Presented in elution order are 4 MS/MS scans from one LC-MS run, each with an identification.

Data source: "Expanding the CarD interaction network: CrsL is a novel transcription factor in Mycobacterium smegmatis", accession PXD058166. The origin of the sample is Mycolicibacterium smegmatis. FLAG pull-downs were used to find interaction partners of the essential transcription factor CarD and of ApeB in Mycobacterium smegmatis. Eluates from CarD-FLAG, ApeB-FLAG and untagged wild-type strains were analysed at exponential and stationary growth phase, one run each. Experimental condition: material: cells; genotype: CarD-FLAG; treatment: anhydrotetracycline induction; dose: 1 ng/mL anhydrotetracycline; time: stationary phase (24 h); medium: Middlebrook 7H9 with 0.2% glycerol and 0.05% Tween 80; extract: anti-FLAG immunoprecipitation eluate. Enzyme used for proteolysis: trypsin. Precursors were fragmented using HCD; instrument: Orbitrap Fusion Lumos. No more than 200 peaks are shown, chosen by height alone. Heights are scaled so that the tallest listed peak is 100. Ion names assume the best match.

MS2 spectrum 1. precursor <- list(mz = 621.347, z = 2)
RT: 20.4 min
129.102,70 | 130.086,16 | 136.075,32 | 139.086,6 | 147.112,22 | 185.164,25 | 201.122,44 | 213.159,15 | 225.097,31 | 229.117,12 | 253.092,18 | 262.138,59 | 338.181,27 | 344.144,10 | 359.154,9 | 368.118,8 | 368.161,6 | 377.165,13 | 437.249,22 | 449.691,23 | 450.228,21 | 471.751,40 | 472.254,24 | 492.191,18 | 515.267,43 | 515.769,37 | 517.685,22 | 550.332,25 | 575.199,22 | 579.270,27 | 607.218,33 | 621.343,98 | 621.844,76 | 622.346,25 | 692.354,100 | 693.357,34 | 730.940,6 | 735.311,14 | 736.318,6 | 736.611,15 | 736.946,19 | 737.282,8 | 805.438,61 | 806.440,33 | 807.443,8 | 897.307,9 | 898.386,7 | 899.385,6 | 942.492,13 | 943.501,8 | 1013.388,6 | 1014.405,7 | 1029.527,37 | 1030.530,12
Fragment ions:
- 692.354: y6
- 621.343: precursor 2+
- 621.844: precursor 2+ isotope
- 805.438: y7
- 201.122: LS internal
- 515.267: y9 2+
- 471.751: y8 2+
- 1029.527: y9
- 515.769: y9 2+ isotope
- 693.357: y6 isotope
- 806.440: y7 isotope
- 225.097: SH internal
- 338.181: LSH internal
- 579.270: y5
- 550.332: b5
- 185.164: a2
- 622.346: precursor 2+ 2nd isotope
- 472.254: y8 2+ isotope
- 437.249: b4
- 450.228: y4
- 213.159: b2
- 942.492: y8
- 1030.530: y9 isotope
- 807.443: y7 2nd isotope
- 943.501: y8 isotope
Best candidate: VLSHIIESSTR
How sure: 0.99
Close rivals: none found
PTMs: none; Cleavages seen: 6 of 10; Protein's organism: Mycolicibacterium smegmatis

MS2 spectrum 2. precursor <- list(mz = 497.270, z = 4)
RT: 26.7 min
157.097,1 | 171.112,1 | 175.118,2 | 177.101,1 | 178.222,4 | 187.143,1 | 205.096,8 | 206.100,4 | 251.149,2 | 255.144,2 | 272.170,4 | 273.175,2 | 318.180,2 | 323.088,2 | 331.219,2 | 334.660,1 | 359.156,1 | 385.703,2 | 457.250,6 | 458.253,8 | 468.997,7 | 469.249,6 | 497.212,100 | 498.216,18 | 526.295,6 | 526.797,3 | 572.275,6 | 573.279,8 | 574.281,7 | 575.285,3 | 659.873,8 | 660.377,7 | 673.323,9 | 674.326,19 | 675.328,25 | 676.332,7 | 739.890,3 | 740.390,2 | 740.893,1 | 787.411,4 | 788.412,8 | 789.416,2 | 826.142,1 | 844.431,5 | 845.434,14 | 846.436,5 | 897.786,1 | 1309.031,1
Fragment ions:
- 659.873: y11 2+
- 660.377: y11 2+ isotope
- 468.997: y15 4+
- 526.295: y8 2+
- 469.249: y15 4+ isotope
- 739.890: y12 2+
- 526.797: y8 2+ isotope
- 251.149: b2
- 175.118: y1
- 740.390: y12 2+ isotope
- 331.219: y2
- 740.893: y12 2+ 2nd isotope
- 334.660: b5 2+
Best candidate: IHEKC[+57.0215]PGLTYTLLERR
How sure: 0.90
Close rivals: none found
PTMs: carbamidomethylation on C5; Cleavages seen: 7 of 15; Protein's organism: Mycolicibacterium smegmatis

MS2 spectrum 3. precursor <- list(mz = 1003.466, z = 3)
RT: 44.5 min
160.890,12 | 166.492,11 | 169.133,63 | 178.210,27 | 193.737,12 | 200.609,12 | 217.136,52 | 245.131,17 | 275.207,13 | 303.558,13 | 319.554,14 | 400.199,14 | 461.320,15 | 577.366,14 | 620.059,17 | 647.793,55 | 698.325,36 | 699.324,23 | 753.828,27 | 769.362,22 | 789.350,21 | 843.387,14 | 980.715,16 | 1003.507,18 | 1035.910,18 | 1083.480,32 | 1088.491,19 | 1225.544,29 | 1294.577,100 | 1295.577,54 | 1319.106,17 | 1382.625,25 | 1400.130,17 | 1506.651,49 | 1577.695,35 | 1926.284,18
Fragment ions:
- 1294.577: y12
- 647.793: y12 2+
- 1295.577: y12 isotope
- 217.136: a2
- 1506.651: y14
- 698.325: y6
- 1577.695: y15
- 1083.480: y10
- 1225.544: y23 2+
- 753.828: y14 2+
- 1382.625: y27 2+
- 699.324: y6 isotope
- 769.362: y7
- 789.350: y15 2+
- 245.131: b2
Best candidate: LMGASVTSDGYHIVAPDPNGEQAGYAMTR
How sure: 0.90
Close rivals: none found
PTMs: none; Cleavages seen: 8 of 28; Protein's organism: Mycolicibacterium smegmatis

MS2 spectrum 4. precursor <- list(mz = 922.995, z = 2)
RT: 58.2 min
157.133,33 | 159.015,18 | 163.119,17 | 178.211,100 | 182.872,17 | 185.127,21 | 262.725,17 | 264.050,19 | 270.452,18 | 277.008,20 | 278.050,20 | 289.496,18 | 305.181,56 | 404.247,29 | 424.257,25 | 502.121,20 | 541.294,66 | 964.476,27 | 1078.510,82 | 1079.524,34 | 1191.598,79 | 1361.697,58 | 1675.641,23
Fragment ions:
- 1078.510: y10
- 1191.598: y11
- 541.294: b6
- 1361.697: y13
- 305.181: y3
- 157.133: a2
- 404.247: y4
- 964.476: y9
- 185.127: b2
Best candidate: ALLDAGLLNGEC[+57.0215]LTVTGK
How sure: 0.90
Close rivals: none found
PTMs: carbamidomethylation on C12; Cleavages seen: 8 of 17; Protein's organism: Mycolicibacterium smegmatis